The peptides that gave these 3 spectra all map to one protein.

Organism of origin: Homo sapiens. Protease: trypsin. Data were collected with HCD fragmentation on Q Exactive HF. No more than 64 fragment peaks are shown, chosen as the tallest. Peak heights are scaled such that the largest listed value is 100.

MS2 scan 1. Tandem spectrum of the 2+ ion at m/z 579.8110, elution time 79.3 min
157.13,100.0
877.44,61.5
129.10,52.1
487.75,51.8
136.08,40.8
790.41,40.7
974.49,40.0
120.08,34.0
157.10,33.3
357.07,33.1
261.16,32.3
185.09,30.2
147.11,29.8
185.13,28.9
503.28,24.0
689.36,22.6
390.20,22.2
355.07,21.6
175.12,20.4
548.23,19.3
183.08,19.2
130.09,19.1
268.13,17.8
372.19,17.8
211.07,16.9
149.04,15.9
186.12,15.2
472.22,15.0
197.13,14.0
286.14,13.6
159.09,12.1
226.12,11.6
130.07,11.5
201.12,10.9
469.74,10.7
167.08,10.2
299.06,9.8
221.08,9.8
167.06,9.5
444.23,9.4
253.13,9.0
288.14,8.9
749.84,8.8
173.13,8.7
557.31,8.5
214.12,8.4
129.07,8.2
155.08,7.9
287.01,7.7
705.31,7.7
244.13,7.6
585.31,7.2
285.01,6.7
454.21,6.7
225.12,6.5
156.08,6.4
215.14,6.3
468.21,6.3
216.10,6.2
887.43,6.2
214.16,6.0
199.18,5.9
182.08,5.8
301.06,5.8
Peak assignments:
147.11: y(1)
261.16: y(2)
390.20: y(3)
503.28: y(4)
689.36: y(5)
790.41: y(6)
877.44: y(7)
974.49: y(8)
487.75: y(8)²⁺
185.13: b(2)
129.10: y(1)-H2O
130.09: y(1)-NH3
244.13: y(2)-NH3
372.19: y(3)-H2O
157.13: a(2)
157.10: internal PS-CO
167.08: internal PS-H2O
185.09: internal PS
268.13: internal PST-H2O
286.14: internal PST
288.14: internal TW
472.22: internal PSTW
585.31: internal PSTWI
159.09: W immonium
Top hit: ALPSTWIENK 99%

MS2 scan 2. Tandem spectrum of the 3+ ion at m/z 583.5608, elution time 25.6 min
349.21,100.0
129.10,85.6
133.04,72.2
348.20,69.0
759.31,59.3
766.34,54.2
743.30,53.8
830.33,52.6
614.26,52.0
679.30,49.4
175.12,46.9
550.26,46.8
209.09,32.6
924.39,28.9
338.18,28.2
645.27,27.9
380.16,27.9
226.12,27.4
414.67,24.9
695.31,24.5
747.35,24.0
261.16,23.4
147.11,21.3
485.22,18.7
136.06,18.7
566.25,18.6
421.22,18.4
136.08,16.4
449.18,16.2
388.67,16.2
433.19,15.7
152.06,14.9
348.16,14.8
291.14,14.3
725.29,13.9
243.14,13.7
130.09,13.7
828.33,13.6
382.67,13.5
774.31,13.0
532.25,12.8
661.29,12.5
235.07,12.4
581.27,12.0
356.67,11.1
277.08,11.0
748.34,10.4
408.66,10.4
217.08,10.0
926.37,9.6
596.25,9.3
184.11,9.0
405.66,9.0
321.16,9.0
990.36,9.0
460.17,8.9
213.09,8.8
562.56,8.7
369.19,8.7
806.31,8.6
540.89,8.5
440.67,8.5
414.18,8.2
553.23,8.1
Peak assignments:
175.12: y(1)
338.18: y(2)
485.22: y(3)
614.26: y(4)
743.30: y(5)
830.33: y(6)
990.36: y(7)
277.08: b(2)
433.19: b(3)
645.27: b(5)
759.31: b(6)
380.16: b(6)²⁺
460.17: b(7)²⁺
321.16: y(2)-NH3
421.22: y(3)-CH4SO
550.26: y(4)-CH4SO
596.25: y(4)-H2O
679.30: y(5)-CH4SO
725.29: y(5)-H2O
766.34: y(6)-CH4SO
926.37: y(7)-CH4SO
213.09: b(2)-CH4SO
369.19: b(3)-CH4SO
581.27: b(5)-CH4SO
695.31: b(6)-CH4SO
133.04: C(cam) immonium
136.08: Y immonium
Top hit: M[+15.9949]ERPDNC[+57.0215]SEEM[+15.9949]YR 99%

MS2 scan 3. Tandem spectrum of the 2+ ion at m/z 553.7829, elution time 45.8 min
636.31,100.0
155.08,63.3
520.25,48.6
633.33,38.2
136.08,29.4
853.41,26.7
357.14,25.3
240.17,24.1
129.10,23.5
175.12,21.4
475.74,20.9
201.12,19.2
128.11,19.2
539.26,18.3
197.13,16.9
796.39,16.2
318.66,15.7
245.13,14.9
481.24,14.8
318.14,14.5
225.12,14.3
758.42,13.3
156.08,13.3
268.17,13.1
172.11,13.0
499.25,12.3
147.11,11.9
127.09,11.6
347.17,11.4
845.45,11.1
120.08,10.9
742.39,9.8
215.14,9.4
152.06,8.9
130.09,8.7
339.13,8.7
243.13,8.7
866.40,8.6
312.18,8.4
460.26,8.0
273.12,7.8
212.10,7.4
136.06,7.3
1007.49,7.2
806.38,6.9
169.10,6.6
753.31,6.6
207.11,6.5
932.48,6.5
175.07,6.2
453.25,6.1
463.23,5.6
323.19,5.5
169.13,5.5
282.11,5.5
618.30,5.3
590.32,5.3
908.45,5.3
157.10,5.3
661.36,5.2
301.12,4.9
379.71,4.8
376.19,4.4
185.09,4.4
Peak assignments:
175.12: y(1)
376.19: y(4)
463.23: y(5)
520.25: y(6)
633.33: y(7)
796.39: y(8)
853.41: y(9)
475.74: y(10)²⁺
1007.49: y(11)
157.10: b(2)
129.10: a(2)
212.10: internal GPG
318.14: internal PGY
136.08: Y immonium
Top hit: VGPGYLGSGGSR 99%

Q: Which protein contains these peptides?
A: Proto-oncogene tyrosine-protein kinase receptor Ret (RET, P07949).

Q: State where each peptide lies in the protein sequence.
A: VGPGYLGSGGSR (822-833), MERPDNCSEEMYR (970-982), ALPSTWIENK (1051-1060).

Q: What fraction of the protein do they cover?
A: Together they cover 35 out of 1114 residues (3%).